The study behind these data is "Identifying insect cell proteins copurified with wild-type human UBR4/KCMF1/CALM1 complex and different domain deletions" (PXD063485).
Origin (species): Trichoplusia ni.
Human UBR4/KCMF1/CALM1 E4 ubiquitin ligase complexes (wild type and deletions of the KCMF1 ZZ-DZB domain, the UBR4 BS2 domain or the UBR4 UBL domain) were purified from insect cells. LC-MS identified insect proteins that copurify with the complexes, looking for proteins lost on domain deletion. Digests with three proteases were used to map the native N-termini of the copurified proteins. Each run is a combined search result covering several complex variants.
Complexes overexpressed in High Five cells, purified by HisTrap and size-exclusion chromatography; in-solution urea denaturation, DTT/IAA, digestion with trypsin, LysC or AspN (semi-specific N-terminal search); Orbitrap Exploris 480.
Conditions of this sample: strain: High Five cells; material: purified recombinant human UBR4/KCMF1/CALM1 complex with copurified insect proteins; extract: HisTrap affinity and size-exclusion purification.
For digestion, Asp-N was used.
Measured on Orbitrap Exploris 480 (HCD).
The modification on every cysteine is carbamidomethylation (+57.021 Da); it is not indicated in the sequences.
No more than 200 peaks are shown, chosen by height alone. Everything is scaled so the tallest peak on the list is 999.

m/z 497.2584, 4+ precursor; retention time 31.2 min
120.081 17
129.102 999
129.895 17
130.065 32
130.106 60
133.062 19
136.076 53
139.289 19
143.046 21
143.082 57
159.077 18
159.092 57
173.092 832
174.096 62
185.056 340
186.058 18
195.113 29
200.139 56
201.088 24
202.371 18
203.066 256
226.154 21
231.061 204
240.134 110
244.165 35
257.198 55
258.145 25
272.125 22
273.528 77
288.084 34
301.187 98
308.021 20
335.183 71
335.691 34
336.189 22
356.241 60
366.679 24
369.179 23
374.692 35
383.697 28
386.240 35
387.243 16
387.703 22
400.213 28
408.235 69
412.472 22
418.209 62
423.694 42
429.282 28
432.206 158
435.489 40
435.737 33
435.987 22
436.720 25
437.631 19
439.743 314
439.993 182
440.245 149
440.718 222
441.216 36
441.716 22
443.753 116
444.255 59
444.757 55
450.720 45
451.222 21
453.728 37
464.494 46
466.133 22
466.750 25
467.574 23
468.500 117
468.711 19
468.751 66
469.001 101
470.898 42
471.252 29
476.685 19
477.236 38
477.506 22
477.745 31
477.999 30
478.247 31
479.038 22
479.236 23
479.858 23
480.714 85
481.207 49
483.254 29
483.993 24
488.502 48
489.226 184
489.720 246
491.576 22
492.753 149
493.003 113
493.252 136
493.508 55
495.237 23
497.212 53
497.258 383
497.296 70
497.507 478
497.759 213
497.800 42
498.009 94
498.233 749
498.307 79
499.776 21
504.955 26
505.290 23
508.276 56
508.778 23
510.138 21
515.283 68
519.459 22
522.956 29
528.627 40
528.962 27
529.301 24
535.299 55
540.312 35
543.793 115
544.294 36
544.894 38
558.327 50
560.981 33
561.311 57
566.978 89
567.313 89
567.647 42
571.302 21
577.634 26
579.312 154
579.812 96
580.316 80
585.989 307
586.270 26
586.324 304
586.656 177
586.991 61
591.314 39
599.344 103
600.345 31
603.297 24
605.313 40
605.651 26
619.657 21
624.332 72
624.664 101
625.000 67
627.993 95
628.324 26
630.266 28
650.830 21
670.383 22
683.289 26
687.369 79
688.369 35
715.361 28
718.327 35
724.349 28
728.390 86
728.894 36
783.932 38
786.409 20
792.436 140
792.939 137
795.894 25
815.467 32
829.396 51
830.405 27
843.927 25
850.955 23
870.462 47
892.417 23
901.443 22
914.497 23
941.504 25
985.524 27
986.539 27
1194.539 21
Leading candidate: DDGWRAKAAEAKEEKKPG
Confidence in the match: 0.99
Runners-up: none
Mods: none | Elemental formula: C85H136N26O29 | Monoisotopic mass: 1984.9967 Da | Bond coverage: 15 of 17 | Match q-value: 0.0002 | Organism: Trichoplusia ni | Neutral mass: 1985.004 Da | Order not fixed by the main ion series: A6-K7, P17-G18
Fragment assignments: 159.092 is W immonium, 173.092 is y(2), 174.096 is y(2) M+1, 203.066 is a(2), 231.061 is b(2), 272.125 is int AAE, 288.084 is b(3), 301.187 is y(3), 335.183 is y(6)-H2O++, 356.241 is int RAK, 386.240 is int EKK, 387.243 is int EKK M+1, 408.235 is y(7)++, 429.282 is y(4), 439.743 is y(16)++++, 439.993 is y(16)++++ M+1, 440.245 is y(16)++++ M+2, 443.753 is y(8)++, 444.255 is y(8)++ M+1, 444.757 is y(8)++ M+2, 450.720 is b(8)++, 451.222 is b(8)++ M+1, 468.500 is y(17)++++, 468.751 is y(17)++++ M+1, 469.001 is y(17)++++ M+2, 477.236 is b(9)-H2O++, 492.753 is prec-H2O++++, 493.003 is prec-NH3++++, 493.252 is prec-NH3++++ M+1, 497.258 is prec++++, 497.507 is prec++++ M+1, 497.759 is prec++++ M+2, 498.009 is prec++++ M+3, 504.955 is y(14)+++, 505.290 is y(14)+++ M+1, 508.276 is y(9)++, 508.778 is y(9)++ M+1, 515.283 is int KEEK, 540.312 is y(5)-H2O, 543.793 is y(10)++, 544.294 is y(10)++ M+1, 558.327 is y(5), 566.978 is y(15)+++, 567.313 is y(15)+++ M+1, 567.647 is y(15)+++ M+2, 579.312 is y(11)++, 579.812 is y(11)++ M+1, 580.316 is y(11)++ M+2, 585.989 is y(16)+++, 586.324 is y(16)+++ M+1, 586.656 is y(16)+++ M+2, 586.991 is y(16)+++ M+3, 605.313 is b(16)+++, 605.651 is b(16)+++ M+1, 624.332 is y(17)+++, 624.664 is y(17)+++ M+1, 625.000 is y(17)+++ M+2, 630.266 is b(5), 683.289 is b(6)-H2O, 687.369 is y(6), 688.369 is y(6) M+1, 815.467 is y(7), 829.396 is b(7), 830.405 is b(7) M+1